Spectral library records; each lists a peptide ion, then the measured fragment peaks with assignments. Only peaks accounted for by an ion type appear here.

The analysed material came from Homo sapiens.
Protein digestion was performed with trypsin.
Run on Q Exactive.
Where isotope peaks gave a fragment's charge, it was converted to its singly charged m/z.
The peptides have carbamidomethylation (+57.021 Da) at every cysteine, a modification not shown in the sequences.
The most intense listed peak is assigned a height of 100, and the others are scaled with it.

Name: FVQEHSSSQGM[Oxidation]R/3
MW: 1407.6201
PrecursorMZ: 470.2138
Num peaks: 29
101.072 7 immonium Q
102.056 7 immonium E
110.072 26 immonium H
120.081 100 immonium F
158.093 3 y1-NH3
175.120 13 y1
219.150 39 a2
225.098 3 internal-HS
228.135 2 internal-VQ
247.144 5 b2
249.098 4 internal-EH-H2O
267.110 3 internal-EH
315.179 4 y3-CH4SO
377.157 3 internal-QEH-H2O
379.177 2 y3
395.168 2 internal-QEH
443.235 2 y4-CH4SO
530.271 4 y5-CH4SO
544.239 2 b10^2
594.265 2 y5
617.303 9 y6-CH4SO
681.300 4 y6
704.333 17 y7-CH4SO
768.332 9 y7
841.393 17 y8-CH4SO
887.377 3 y8-H2O
905.386 10 y8
1144.476 13 y10-H2O
1261.554 3 y11
Estimated confidence: near certain